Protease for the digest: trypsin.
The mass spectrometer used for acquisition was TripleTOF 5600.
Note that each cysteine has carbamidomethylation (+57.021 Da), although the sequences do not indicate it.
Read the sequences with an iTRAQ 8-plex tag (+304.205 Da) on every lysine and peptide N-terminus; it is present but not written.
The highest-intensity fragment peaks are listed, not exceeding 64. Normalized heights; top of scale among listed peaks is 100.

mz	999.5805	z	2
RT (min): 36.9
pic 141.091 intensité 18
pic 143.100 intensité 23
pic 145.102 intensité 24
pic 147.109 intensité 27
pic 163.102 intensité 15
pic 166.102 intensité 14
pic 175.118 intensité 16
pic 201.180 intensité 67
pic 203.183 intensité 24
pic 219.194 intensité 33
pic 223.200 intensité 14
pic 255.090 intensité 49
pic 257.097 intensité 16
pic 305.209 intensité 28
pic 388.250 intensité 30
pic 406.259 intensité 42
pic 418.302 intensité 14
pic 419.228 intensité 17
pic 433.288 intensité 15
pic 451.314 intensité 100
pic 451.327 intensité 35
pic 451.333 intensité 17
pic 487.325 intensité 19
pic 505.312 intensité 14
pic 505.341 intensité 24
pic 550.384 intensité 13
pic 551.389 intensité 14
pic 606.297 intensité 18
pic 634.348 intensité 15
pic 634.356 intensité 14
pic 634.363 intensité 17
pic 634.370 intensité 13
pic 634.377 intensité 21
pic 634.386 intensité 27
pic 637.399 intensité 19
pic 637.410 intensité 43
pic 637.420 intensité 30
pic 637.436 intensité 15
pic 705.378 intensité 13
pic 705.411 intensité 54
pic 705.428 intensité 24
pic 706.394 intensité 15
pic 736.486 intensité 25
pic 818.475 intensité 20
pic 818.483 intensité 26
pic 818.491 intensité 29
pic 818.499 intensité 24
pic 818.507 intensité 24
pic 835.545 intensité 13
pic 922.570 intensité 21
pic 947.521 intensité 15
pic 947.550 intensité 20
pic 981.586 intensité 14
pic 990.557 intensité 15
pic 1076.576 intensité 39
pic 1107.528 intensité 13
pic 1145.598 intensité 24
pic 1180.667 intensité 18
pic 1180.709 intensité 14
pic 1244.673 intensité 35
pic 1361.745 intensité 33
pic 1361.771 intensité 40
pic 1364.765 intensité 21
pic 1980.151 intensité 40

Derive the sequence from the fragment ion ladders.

The 2+ precursor ion, m/z 999.5805, has neutral mass 1997.146 Da.

y series from the C-terminal end, starting value H2O + H+ (19.018):
y1 451.314: +432.296 = K(+304.21)
y2 550.384: +99.070 = V
y3 637.420: +87.036 = S
y4 736.486: +99.066 = V
y5 835.545: +99.059 = V
y 1180.667: +345.122 = an unread stretch
Delta (MH+ - last y): 817.49 = an unread stretch

b ladder, read from the N-terminal end, beginning with a proton (1.007):
b1 406.259: +405.252 = T with the terminal +304.21
b3 634.370: +228.111 = perhaps D + L/I, or E + V, or M + P (order unknown)
b4 705.411: +71.041 = A
b5 818.491: +113.080 = L/I
b6 947.521: +129.030 = E
b7 1076.576: +129.055 = E
b 1361.745: +285.169 = an unread stretch
Step from the final b ion to the whole peptide (MH+ - H2O): 618.40 = perhaps K(+304.21) + W (order unknown)

Joining the ladders at b 1076.576 and y 835.545: 87.04 = S

Partial sequence: T[228.111]ALEESVVSVK. L stands for leucine or isoleucine, which have the same mass.

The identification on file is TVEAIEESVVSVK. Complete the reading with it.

The gap of 228.111 is VE, calculated 228.111.
The peptide's calculated mass is 1997.151 Da.

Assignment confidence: confident
Identified fragments: 305.209 (intact tag) | 406.259 (b1) | 451.314 (y1) | 550.384 (y2) | 634.370 (b3) | 637.420 (y3) | 705.411 (b4) | 736.486 (y4) | 818.491 (b5) | 835.545 (y5) | 947.521 (b6) | 1076.576 (b7) | 1145.598 (b8-H2O) | 1180.667 (y8) | 1244.673 (b9-H2O) | 1361.745 (b10)